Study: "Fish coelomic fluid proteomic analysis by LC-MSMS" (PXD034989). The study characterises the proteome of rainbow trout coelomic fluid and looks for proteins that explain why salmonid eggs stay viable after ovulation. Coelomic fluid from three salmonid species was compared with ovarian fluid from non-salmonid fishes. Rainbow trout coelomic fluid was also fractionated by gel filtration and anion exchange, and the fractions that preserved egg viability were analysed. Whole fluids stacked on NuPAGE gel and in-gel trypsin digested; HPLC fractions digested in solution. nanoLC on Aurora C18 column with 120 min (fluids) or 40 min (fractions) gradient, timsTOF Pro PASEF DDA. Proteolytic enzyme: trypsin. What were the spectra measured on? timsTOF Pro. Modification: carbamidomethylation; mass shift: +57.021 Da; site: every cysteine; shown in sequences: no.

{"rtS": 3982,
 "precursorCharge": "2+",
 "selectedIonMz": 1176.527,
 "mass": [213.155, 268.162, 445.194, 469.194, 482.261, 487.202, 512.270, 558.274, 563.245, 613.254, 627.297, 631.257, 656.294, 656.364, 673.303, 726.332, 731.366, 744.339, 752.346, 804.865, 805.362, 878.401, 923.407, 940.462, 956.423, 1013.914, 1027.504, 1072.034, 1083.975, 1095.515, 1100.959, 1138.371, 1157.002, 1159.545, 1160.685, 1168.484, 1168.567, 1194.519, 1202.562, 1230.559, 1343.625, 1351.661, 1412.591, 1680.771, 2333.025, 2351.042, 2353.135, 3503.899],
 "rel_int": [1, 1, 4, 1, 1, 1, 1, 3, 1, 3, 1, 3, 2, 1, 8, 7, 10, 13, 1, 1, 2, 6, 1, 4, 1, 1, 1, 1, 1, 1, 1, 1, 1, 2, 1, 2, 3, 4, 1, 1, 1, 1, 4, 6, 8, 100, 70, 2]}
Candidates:
#1 SVEEIDAPVSMANMM(ox)PETSAAR | 90%
Molecular formula: C95H158N26O37S3
Theoretical neutral mass: 2351.0443 Da
Explained intensity: 24%
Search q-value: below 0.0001
Protein match: Alpha-2-macroglobulin-like (LOC115206172, A0A673Z6X6)
Stretches of unproven order: S1-E4, P8-V9, A12-N13, P16-R22
Labelled peaks:
y7+: 731.366
y8+: 878.401
y11+: 1194.519
y13+: 1412.591
y15++: 804.865
b4+: 445.194
b5+: 558.274
b6+: 673.303
b7+: 744.339
b9+: 940.462
b10+: 1027.504
b13+: 1343.625
b7-H2O+: 726.332
EEID internal: 487.202
y15++ iso1: 805.362